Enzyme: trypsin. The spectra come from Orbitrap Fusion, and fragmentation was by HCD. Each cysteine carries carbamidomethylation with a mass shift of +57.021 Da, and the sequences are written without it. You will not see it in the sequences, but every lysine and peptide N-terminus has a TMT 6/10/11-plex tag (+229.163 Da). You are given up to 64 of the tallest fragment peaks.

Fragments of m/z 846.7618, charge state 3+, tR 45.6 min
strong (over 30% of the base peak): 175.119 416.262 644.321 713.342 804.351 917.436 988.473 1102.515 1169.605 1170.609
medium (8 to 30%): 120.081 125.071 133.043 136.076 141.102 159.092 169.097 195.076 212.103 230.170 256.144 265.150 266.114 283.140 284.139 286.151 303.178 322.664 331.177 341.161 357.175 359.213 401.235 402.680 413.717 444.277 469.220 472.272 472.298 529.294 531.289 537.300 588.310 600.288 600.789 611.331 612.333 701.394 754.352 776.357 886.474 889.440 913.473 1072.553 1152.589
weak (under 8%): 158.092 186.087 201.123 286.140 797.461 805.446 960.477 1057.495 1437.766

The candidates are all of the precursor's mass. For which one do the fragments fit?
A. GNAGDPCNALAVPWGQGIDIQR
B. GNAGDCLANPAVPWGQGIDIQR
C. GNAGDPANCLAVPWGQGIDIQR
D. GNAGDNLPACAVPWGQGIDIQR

GNAGDCLANPAVPWGQGIDIQR, option B. Tally of matched b and y ions: 12 for A, 16 for B, 12 for C and 12 for D.

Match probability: 99%
Ion assignments: 804.35 b6, 644.32 b5, 1170.61 y10 isotope, 1169.61 y10, 416.26 y3, 1102.52 b9, 175.12 y1, 917.44 b7, 988.47 b8, 230.17 intact tag, 886.47 y8, 401.24 b2, 472.27 b3, 256.14 internal PW-28, 169.10 internal PA, 529.29 b4, 141.10 internal PA-28, 776.36 a6, 701.39 y6, 212.10 internal NP, 284.14 internal PW, 889.44 a7, 159.09 W immonium, 1072.55 y9, 286.15 y2-17, 357.18 internal DIQ, 531.29 y4, 444.28 a3, 341.16 internal PWG, 303.18 y2, 1152.59 y10-17, 133.04 C(cam) immonium, 469.22 internal PWGQ, 283.14 internal ANP, 158.09 y1-17, 286.14 internal GID, 960.48 a8, 186.09 internal NA